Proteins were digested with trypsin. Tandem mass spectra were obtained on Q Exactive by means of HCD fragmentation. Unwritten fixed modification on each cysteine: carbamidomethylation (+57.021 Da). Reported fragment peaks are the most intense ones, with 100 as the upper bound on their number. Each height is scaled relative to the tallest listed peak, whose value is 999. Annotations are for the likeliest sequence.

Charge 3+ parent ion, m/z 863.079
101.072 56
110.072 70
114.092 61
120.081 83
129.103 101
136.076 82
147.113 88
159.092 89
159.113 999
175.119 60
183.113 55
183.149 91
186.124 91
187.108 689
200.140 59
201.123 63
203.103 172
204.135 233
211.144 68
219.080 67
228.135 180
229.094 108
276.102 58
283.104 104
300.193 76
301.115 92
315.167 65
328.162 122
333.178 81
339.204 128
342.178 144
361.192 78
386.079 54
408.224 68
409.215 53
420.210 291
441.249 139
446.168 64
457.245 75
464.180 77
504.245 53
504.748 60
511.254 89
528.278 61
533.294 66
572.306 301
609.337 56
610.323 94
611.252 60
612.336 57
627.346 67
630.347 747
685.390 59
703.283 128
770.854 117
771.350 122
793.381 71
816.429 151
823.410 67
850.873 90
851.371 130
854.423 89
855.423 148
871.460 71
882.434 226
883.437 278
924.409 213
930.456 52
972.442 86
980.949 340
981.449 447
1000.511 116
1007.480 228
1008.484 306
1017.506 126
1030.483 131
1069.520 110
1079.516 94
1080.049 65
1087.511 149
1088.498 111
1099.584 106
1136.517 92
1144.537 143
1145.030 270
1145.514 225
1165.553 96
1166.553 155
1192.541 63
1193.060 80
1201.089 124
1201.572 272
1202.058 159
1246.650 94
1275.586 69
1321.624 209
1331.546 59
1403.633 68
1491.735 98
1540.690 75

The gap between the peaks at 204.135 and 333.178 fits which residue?
A gap of 129.043 fits glutamate (E), residue mass 129.043.

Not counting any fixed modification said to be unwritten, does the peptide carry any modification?
The answer is no.

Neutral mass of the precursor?
2586.215 Da; that is (m/z − 1.00728) times 3.

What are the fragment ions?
{"imm. Q": 101.072, "imm. H": 110.072, "imm. F": 120.081, "y1-18": 129.103, "y1": 147.113, "imm. W": 159.092, "a2": 159.113, "internal LS-18": 183.113, "internal PL-28": 183.149, "y2-18": 186.124, "b2": 187.108, "internal LN-28": 200.140, "internal LS": 201.123, "y2": 204.135, "internal PL": 211.144, "internal LN": 228.135, "internal NN": 229.094, "b3": 300.193, "y3-18": 315.167, "internal NNV": 328.162, "y3": 333.178, "internal LNN": 342.178, "y4": 420.210, "internal VLNN": 441.249, "b5-17": 511.254, "b5": 528.278, "y5": 533.294, "b6-18": 609.337, "b6-17": 610.323, "y6-18": 612.336, "b6": 627.346, "y6": 630.347, "y13^2": 770.854, "y13^2 13C": 771.350, "y7": 816.429, "y14^2": 850.873, "y14^2 13C": 851.371, "y15^2": 924.409, "y16-17^2": 972.442, "y16^2": 980.949, "y16^2 13C": 981.449, "y9": 1017.506, "y17^2": 1030.483, "y18^2": 1087.511, "y19^2": 1144.537, "y19^2 13C": 1145.030, "b20^2": 1192.541, "y11": 1275.586, "y12": 1403.633, "y13": 1540.690}

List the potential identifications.
#1 SVLNNVIFCHQEESNWPLSEGK (prob. 0.99)

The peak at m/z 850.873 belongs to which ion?
That peak, m/z 850.873, is y14^2: the last 14 residues (CHQEESNWPLSEGK), charge 2+.

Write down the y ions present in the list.
y1, y2, y3, y4, y5, y6, y7, y9, y11, y12, y13, y14, y15, y16, y17, y18 and y19.

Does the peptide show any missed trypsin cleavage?
Missed cleavages: none.

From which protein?
RAD50 double strand break repair protein (RAD50, A0A8V0YV55, Gallus gallus), residues 150 to 171 (other genes whose proteins hold it: 33).